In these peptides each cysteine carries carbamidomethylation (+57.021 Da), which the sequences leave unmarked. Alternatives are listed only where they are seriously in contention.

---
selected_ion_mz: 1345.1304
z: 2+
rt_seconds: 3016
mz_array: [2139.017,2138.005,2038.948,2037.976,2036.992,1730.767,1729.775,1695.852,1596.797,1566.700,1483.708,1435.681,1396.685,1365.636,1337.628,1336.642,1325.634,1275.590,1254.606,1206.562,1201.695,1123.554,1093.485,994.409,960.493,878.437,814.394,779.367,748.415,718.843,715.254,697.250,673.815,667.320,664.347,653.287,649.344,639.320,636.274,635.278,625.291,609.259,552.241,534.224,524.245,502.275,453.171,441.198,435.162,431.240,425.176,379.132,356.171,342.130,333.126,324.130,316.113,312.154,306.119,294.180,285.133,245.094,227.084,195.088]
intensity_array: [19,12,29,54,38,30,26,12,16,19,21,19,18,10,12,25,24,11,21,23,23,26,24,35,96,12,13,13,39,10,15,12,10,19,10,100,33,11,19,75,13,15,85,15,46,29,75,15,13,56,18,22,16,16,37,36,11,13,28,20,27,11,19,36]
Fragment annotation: 294.180 -> y_2+ | 431.240 -> y_3+ | 502.275 -> y_4+ | 649.344 -> y_5+ | 748.415 -> y_6+ | 960.493 -> y_8+ | 1123.554 -> y_9+ | 1254.606 -> y_10+ | 1325.634 -> y_11+ | 1396.685 -> y_12+ | 1483.708 -> y_13+ | 1596.797 -> y_14+ | 1695.852 -> y_15+ | 2036.992 -> y_18+ | 2138.005 -> y_19+ | 195.088 -> b_2+ | 324.130 -> b_3+ | 453.171 -> b_4+ | 552.241 -> b_5+ | 653.287 -> b_6+ | 994.409 -> b_9+ | 1093.485 -> b_10+ | 1206.562 -> b_11+ | 1435.681 -> b_14+ | 1566.700 -> b_15+ | 1729.775 -> b_16+ | 306.119 -> b_3-H2O+ | 435.162 -> b_4-H2O+ | 534.224 -> b_5-H2O+ | 635.278 -> b_6-H2O+ | 1275.590 -> b_12-H2O+ | 673.815 -> b_13-H2O++ | 425.176 -> a_4+ | 524.245 -> a_5+ | 625.291 -> a_6+ | 285.133 -> internal HF | 312.154 -> internal PDV | 316.113 -> internal GEE | 342.130 -> internal PED | 356.171 -> internal FAH | 441.198 -> internal PEDV | 667.320 -> internal PDVFAH | 1730.767 -> b_16+ M+1 | 2139.017 -> y_19+ M+1
Hits:
* HGEEVTPEDVLSAAMYPDVFAHFK (almost certain, 99%)
Modified residues: none; Elemental formula: C122H177N29O38S; Monoisotopic mass: 2688.2530 Da; Intensity explained: 78%; Backbone bonds with an ion: 18 of 23; Measured neutral mass: 2688.246 Da

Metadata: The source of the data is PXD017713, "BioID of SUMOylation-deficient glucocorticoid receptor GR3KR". The material is from Homo sapiens. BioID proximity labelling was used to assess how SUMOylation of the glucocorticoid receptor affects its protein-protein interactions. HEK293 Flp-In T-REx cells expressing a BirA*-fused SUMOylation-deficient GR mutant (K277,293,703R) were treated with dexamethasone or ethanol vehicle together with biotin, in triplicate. Sample details: strain: Flp-In 293 T-REx; material: cells; genotype: BirA*-GR3KR SUMOylation-deficient glucocorticoid receptor (K277,293,703R), tetracycline-inducible; treatment: vehicle (ethanol); time: 6 h; extract: Strep-Tactin biotin pull-down. The sample was digested using trypsin. MS2 spectra: HCD, acquired on LTQ Orbitrap Elite.